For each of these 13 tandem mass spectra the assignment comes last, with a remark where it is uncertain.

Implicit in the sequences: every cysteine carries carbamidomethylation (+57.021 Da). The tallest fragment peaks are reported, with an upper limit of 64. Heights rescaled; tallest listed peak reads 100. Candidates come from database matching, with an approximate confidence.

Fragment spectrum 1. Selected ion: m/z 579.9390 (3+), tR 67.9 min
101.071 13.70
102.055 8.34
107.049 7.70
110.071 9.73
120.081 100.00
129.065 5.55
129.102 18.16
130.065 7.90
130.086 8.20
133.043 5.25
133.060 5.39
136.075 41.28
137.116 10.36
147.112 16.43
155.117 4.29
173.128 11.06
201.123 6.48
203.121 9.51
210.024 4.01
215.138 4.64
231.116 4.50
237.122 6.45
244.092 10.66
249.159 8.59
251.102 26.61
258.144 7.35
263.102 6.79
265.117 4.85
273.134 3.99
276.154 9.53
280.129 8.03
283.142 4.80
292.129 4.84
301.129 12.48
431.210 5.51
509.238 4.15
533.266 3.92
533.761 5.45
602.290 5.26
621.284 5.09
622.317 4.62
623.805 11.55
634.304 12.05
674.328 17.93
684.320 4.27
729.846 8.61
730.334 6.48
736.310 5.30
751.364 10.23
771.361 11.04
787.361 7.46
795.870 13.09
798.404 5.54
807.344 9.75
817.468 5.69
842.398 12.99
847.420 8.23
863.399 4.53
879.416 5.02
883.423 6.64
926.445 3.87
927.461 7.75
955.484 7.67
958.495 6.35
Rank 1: FN(deam)QTYQLAHGTAEEK
Probability: 0.95
Bond coverage: 10 of 14
Organism: Homo sapiens
Labelled peaks:
101.071 immonium Q
102.055 immonium E
110.071 immonium H
120.081 immonium F
129.102 y1-H2O+
130.086 y1-NH3+
136.075 immonium Y
147.112 y1+
237.122 TY-CO internal
244.092 N(deam)Q internal
258.144 y2-H2O+
263.102 b2+
265.117 TY internal
276.154 y2+
292.129 YQ internal
533.266 y10-H2O++
533.761 y10-NH3++
623.805 y11++
634.304 y6+
674.328 y12++
729.846 y13-NH3++
771.361 y7+
795.870 y14++
842.398 y8+
955.484 y9+

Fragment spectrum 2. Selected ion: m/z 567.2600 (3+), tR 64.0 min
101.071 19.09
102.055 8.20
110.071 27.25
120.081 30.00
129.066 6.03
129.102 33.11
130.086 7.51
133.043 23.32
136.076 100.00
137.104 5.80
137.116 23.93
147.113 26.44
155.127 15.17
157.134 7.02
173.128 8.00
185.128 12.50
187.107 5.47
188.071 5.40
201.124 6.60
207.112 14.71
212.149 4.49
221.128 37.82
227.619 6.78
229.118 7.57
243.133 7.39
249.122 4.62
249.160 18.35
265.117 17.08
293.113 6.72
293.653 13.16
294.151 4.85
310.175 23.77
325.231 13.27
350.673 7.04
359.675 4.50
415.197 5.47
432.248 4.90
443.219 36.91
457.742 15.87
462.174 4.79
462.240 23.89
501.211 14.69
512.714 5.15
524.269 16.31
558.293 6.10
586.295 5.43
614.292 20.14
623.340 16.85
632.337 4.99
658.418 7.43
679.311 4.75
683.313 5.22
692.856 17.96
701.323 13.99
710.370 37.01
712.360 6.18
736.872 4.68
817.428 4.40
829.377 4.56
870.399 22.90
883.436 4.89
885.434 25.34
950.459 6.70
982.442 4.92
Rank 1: YEHALSQ(deam)CSVDVYK
Probability: 0.50
Alternatives: YEHALSQCSVDVYK selected as M+1 (prob. 0.50)
The extra dalton could be deamidation or an isotope peak.
Organism: Homo sapiens
Labelled peaks, assuming the first:
102.055 immonium E
110.071 immonium H
129.102 y1-H2O+
130.086 y1-NH3+
133.043 immonium C(cam)
136.076 immonium Y
147.113 y1+
265.117 a2+
293.113 b2+
310.175 y2+
501.211 b4+
524.269 y4+
586.295 a5+
614.292 b5+
623.340 y5+
683.313 b6-H2O+
701.323 b6+
710.370 y6+
870.399 y7+

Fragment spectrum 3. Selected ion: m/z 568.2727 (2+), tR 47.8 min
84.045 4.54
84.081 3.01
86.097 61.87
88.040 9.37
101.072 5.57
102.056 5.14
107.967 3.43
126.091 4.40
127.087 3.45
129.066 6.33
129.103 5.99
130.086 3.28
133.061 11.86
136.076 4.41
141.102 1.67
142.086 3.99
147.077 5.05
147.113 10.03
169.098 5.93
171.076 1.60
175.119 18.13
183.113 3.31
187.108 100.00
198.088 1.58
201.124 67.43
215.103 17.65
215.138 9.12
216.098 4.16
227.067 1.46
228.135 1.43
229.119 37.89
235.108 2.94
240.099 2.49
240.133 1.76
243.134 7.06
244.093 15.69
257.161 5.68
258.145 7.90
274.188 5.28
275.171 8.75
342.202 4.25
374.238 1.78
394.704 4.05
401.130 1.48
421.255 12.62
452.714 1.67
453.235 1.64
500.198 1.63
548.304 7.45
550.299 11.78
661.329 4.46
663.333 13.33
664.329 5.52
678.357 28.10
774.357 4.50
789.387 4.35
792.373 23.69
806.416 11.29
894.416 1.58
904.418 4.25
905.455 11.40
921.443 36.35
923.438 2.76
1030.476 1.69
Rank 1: DVN(deam)QQEFVR
Probability: 0.98
Bond coverage: 7 of 8
Organism: Homo sapiens
Labelled peaks:
84.045 immonium E-H2O
88.040 a1+
101.072 immonium Q
102.056 immonium E
175.119 y1+
187.108 a2+
215.103 b2+
216.098 N(deam)Q-CO internal
244.093 N(deam)Q internal
257.161 y2-NH3+
274.188 y2+
394.704 y6-H2O++
421.255 y3+
452.714 y7-NH3++
550.299 y4+
661.329 y5-NH3+
678.357 y5+
789.387 y6-NH3+
806.416 y6+
904.418 y7-NH3+
921.443 y7+

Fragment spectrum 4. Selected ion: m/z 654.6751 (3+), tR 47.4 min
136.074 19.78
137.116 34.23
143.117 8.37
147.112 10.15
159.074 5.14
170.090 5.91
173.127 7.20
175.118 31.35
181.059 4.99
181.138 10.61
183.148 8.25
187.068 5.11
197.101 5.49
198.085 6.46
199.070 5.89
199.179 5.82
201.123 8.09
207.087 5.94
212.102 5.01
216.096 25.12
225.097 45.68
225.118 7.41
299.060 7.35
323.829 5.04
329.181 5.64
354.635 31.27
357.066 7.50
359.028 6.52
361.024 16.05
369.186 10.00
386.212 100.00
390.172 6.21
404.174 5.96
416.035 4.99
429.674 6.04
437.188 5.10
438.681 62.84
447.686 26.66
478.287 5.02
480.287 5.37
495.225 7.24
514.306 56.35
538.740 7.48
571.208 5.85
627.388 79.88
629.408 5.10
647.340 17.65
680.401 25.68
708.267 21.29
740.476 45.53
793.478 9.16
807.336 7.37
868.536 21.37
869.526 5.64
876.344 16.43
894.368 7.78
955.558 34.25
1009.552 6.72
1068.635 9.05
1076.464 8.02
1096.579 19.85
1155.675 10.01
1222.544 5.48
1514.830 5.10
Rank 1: HSSHGSDVSLSQILKPNR
Probability: 0.99
Bond coverage: 11 of 17
Organism: Homo sapiens
Labelled peaks:
173.127 SL-CO internal
175.118 y1+
197.101 a2+
201.123 SL internal
207.087 b2-H2O+
212.102 PN internal
216.096 b4-H2O++
225.097 b2+
329.181 LSQ internal
354.635 b7++
369.186 y3-NH3+
386.212 y3+
404.174 b8++
438.681 b9-H2O++
447.686 b9++
478.287 y8++
495.225 b10-H2O++
514.306 y4+
538.740 b11-H2O++
627.388 y5+
708.267 b7+
740.476 y6+
807.336 b8+
868.536 y7+
876.344 b9-H2O+
894.368 b9+
955.558 y8+
1068.635 y9+
1076.464 b11-H2O+
1155.675 y10+
1222.544 b12+

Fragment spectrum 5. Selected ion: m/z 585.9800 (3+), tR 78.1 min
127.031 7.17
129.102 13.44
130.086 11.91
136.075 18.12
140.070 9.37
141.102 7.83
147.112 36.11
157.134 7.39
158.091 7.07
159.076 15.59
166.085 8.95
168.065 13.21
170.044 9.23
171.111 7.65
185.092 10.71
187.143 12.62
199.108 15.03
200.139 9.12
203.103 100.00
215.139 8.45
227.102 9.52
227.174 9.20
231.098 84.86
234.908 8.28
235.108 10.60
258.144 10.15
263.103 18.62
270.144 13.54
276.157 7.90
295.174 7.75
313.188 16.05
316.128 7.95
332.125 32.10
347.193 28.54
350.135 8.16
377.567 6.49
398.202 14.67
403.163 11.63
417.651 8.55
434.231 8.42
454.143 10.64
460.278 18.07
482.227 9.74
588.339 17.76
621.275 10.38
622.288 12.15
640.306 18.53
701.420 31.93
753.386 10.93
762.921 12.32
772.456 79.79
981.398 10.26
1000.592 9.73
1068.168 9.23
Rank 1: TEPTAQQNLALQLAEK selected as M+1
Probability: 0.90
Bond coverage: 8 of 15
Labelled peaks:
129.102 y1-H2O+
130.086 y1-NH3+
147.112 y1+
171.111 PT-CO internal
199.108 PT internal
203.103 a2+
227.102 EP internal
231.098 b2+
258.144 y2-H2O+
270.144 PTA internal
276.157 y2+
313.188 ALQ internal
347.193 y3+
398.202 PTAQ internal
460.278 y4+
482.227 b5-H2O+
588.339 y5+
640.306 PTAQQN internal
701.420 y6+
762.921 y14++
772.456 y7+

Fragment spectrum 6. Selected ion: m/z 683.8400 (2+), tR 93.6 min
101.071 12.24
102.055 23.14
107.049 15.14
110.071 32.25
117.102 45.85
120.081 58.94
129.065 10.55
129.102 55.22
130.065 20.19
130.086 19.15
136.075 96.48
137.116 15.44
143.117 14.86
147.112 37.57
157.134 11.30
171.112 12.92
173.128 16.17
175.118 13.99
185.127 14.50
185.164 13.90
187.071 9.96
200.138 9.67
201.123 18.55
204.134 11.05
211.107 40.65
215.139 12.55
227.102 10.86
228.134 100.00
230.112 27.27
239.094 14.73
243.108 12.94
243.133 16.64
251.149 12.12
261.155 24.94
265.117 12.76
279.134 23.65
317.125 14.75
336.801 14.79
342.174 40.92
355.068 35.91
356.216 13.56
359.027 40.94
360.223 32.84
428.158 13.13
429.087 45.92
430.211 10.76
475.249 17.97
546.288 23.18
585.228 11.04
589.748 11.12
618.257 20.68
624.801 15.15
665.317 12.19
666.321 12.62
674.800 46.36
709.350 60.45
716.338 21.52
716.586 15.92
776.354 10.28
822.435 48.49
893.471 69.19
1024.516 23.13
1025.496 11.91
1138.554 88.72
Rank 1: VQNMALYADVGGK selected as M+1
Probability: 0.90
Bond coverage: 11 of 12
Organism: Homo sapiens
Labelled peaks:
101.071 immonium Q
129.102 y1-H2O+
130.086 y1-NH3+
136.075 immonium Y
147.112 y1+
157.134 AL-CO internal
185.127 AL internal
187.071 AD internal
200.138 a2+
204.134 y2+
211.107 b2-NH3+
228.134 b2+
243.108 QN internal
261.155 y3+
317.125 NMA internal
342.174 b3+
360.223 y4+
430.211 NMAL internal
475.249 y5+
546.288 y6+
624.801 y12-H2O++
709.350 y7+
822.435 y8+
893.471 y9+
1024.516 y10+
1138.554 y11+

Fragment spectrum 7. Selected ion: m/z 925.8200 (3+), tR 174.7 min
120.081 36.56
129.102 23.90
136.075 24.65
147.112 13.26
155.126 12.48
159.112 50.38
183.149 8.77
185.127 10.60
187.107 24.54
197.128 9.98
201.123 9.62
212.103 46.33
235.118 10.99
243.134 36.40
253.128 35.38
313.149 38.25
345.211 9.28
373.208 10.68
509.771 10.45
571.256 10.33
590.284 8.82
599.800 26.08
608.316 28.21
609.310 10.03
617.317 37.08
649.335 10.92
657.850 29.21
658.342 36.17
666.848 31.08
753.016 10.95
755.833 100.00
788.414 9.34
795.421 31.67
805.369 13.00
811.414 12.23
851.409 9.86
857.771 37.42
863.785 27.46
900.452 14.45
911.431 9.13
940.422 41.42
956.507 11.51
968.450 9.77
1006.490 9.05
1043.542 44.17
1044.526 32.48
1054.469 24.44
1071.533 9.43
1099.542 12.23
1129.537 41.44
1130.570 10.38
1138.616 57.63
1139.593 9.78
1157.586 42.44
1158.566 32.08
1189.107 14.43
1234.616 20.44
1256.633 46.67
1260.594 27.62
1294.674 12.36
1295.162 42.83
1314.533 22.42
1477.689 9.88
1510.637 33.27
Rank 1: SVPNTPLRPNQQSVVNSSFSELFVK selected as M+1
Probability: 0.90
Bond coverage: 10 of 24
Organism: Homo sapiens
Labelled peaks:
120.081 immonium F
129.102 y1-H2O+
147.112 y1+
159.112 a2+
187.107 b2+
197.128 y3++
313.149 PNT internal
657.850 b12-H2O++
658.342 b12-NH3++
666.848 b12++
956.507 y8+
1043.542 y9+
1138.616 y20++
1139.593 y10-H2O+
1157.586 y10+
1189.107 y21++
1256.633 y11+
1294.674 y23++

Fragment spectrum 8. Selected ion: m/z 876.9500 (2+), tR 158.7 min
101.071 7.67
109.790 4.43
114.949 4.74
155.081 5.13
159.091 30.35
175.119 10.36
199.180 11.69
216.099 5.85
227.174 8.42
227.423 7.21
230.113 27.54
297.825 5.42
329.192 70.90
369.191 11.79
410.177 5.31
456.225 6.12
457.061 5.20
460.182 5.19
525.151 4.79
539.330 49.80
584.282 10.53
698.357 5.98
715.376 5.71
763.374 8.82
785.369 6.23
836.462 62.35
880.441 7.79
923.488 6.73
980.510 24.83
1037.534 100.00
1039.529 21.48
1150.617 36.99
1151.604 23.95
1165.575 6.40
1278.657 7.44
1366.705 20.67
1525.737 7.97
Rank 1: LSWSQ(deam)LGGSPAEPIPGR
Probability: 0.70
Alternatives: LSWSQLGGSPAEPIPGR selected as M+1 (prob. 0.25)
The extra dalton could be deamidation or an isotope peak.
Organism: Homo sapiens
Labelled peaks, assuming the first:
155.081 PG internal
159.091 immonium W
175.119 y1+
329.192 y3+
369.191 b3-H2O+
456.225 b4-H2O+
539.330 y5+
698.357 b6-H2O+
836.462 y8+
923.488 y9+
980.510 y10+
1037.534 y11+
1150.617 y12+
1366.705 y14+

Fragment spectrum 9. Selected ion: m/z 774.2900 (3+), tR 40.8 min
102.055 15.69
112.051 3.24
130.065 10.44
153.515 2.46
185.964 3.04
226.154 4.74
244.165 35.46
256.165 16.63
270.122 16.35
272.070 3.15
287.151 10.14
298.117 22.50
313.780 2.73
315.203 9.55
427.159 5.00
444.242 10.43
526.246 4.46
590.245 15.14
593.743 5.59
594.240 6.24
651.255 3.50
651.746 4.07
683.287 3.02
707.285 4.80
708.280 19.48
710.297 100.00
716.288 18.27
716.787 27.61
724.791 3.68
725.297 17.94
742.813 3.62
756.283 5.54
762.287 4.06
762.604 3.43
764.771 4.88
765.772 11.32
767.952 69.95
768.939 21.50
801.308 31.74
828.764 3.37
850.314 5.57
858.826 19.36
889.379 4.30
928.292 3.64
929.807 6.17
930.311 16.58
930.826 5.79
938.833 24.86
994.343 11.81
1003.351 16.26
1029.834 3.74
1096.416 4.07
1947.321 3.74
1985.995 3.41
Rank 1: QWECDGENDCHDQSDEAPK selected as M+1
Probability: 0.85
Bond coverage: 11 of 18
Organism: Homo sapiens
Labelled peaks:
102.055 immonium E
226.154 y2-H2O+
244.165 y2+
287.151 a2+
298.117 b2-NH3+
315.203 y3+
427.159 b3-NH3+
444.242 y4+
593.743 y10++
594.240 y10++ isotope
651.255 y11++
708.280 y12++
767.952 prec-H2O+++
801.308 y14++
828.764 b13-H2O++
850.314 y15-NH3++
858.826 y15++
889.379 y8+
929.807 b15-H2O++
930.311 b15-NH3++
938.833 y16++
994.343 b16-H2O++
1003.351 b16++
1029.834 b17-H2O++
1096.416 y18++

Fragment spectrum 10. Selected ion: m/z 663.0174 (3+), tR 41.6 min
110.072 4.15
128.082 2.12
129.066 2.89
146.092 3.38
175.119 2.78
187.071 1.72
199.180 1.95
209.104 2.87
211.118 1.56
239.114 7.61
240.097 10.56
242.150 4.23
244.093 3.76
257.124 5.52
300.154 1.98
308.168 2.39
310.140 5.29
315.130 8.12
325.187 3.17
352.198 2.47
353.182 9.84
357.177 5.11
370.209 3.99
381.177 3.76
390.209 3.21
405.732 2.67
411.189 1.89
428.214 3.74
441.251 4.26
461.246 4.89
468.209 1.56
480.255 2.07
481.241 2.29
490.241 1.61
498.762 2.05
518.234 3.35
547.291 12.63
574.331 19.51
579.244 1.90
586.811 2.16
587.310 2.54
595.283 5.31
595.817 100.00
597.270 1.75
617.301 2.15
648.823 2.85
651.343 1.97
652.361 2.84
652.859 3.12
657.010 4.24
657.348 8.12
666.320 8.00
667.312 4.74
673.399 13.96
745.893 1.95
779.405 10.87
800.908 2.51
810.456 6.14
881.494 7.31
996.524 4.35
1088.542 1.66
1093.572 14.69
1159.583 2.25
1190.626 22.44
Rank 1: QQLQDALPPDAHVLASQR
Probability: 0.99
Bond coverage: 13 of 17
Organism: Homo sapiens
Labelled peaks:
110.072 immonium H
175.119 y1+
187.071 DA internal
209.104 AH internal
239.114 b2-H2O+
240.097 b2-NH3+
242.150 QL internal
244.093 QD internal
257.124 b2+
300.154 DAL internal
310.140 PPD internal
315.130 QDA internal
352.198 b3-H2O+
353.182 b3-NH3+
357.177 LQD internal
370.209 b3+
381.177 PPDA internal
390.209 y3+
405.732 y7++
428.214 LQDA internal
441.251 y8++
461.246 y4+
480.255 b4-H2O+
481.241 b4-NH3+
498.762 y9++
518.234 PPDAH internal
547.291 y10++
574.331 y5+
586.811 y11-H2O++
587.310 y11-H2O++ isotope
595.283 b5-H2O+
595.817 y11++
617.301 PPDAHV internal
648.823 b12-H2O++
652.361 y12++
652.859 y12++ isotope
657.010 prec-H2O+++
657.348 prec-H2O+++ isotope
666.320 b6-H2O+
673.399 y6+
779.405 b7-H2O+
800.908 y15-NH3++
810.456 y7+
881.494 y8+
996.524 y9+
1088.542 b10-H2O+
1093.572 y10+
1159.583 b11-H2O+
1190.626 y11+

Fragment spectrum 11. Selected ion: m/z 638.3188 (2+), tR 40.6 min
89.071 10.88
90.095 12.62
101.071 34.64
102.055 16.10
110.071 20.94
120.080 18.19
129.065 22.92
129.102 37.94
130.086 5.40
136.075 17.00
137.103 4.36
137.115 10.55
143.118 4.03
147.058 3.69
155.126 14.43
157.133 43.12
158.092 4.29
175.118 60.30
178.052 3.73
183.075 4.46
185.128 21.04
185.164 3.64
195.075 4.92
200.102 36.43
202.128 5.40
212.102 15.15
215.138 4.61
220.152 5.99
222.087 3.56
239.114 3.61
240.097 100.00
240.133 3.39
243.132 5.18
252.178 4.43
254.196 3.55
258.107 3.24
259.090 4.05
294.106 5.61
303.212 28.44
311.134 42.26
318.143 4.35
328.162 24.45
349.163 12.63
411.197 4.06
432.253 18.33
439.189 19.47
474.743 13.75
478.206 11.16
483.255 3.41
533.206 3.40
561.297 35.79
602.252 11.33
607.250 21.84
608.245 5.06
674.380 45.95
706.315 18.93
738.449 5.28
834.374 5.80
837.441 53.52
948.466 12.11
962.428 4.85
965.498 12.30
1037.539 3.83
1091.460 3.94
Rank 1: (pyro)-QQAQYLEEKR
Probability: 0.99
Bond coverage: 8 of 9
Organism: Homo sapiens
Labelled peaks:
101.071 immonium Q
102.055 immonium E
136.075 immonium Y
158.092 y1-NH3+
175.118 y1+
200.102 QA internal
212.102 a2+
215.138 LE-CO internal
222.087 b2-H2O+
240.097 b2+
243.132 LE internal
259.090 EE internal
294.106 b3-NH3+
303.212 y2+
311.134 b3+
328.162 QAQ internal
411.197 a4+
432.253 y3+
439.189 b4+
474.743 y7-NH3++
483.255 y7++
561.297 y4+
602.252 b5+
674.380 y5+
837.441 y6+
948.466 y7-NH3+
965.498 y7+

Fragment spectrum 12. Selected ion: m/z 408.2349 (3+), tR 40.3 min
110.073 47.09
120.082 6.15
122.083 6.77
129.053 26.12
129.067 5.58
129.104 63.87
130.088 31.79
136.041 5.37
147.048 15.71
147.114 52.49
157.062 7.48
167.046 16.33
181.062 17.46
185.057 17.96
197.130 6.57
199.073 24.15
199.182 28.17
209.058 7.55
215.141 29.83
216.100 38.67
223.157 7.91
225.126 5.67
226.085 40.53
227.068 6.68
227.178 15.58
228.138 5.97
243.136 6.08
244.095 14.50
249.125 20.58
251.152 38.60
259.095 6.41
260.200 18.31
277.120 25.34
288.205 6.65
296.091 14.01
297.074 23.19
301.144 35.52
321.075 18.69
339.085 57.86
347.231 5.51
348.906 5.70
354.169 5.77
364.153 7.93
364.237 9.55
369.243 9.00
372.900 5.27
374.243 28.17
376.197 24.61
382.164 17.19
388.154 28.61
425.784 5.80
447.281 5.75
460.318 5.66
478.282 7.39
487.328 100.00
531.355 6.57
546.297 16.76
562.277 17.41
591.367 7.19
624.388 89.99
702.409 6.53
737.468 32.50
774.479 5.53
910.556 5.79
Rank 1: NEEILHLNLK
Probability: 0.99
Bond coverage: 8 of 9
Organism: Homo sapiens
Labelled peaks:
110.073 immonium H
129.104 y1-H2O+
130.088 y1-NH3+
147.114 y1+
199.182 IL-CO internal
215.141 EI-CO internal
216.100 a2+
223.157 LH-CO internal
225.126 EI-H2O internal
226.085 b2-H2O+
227.068 b2-NH3+
227.178 IL internal
228.138 LN internal
243.136 EI internal
244.095 b2+
251.152 LH internal
259.095 EE internal
260.200 y2+
364.237 ILH internal
369.243 y6++
374.243 y3+
425.784 y7++
478.282 LHLN internal
487.328 y4+
624.388 y5+
737.468 y6+

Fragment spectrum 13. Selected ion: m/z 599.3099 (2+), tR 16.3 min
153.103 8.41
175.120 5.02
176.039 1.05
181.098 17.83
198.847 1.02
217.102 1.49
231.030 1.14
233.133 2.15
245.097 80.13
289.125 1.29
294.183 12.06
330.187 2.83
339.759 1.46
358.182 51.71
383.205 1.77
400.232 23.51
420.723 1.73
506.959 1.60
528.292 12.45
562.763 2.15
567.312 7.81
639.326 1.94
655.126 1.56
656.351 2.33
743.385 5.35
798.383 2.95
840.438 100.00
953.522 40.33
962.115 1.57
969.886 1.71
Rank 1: PM(ox)LPSQGAPQR
Probability: 0.99
Bond coverage: 7 of 10
Organism: Homo sapiens
Labelled peaks:
175.120 y1+
181.098 b2-CH4SO+
217.102 a2+
245.097 b2+
294.183 b3-CH4SO+
330.187 a3+
358.182 b3+
383.205 y3-NH3+
400.232 y3+
420.723 y8++
528.292 y5+
567.312 prec-CH4SO++
639.326 y6-NH3+
656.351 y6+
743.385 y7+
798.383 b8+
840.438 y8+
953.522 y9+

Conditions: Organism(s): Homo sapiens. Digested with trypsin. The method of fragmentation was HCD.